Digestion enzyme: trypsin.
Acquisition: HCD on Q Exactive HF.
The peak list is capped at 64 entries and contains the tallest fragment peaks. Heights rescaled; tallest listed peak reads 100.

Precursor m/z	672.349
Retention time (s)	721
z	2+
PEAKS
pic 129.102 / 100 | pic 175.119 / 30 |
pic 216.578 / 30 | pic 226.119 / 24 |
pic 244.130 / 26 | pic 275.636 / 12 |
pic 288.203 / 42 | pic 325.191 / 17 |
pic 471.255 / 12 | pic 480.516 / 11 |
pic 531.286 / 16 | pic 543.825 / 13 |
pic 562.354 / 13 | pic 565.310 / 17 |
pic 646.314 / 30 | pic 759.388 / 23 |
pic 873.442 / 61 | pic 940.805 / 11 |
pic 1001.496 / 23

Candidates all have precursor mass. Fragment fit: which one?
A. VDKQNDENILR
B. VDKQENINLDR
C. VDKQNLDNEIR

Answer: C

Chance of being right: 99%
Peak identities: {"y1": 175.12, "y2": 288.20, "y4": 531.29, "y5": 646.31, "y6": 759.39, "y7": 873.44, "y8": 1001.50, "y9 2+": 565.31, "b4": 471.26, "b3-H2O": 325.19, "int(DK)": 244.13}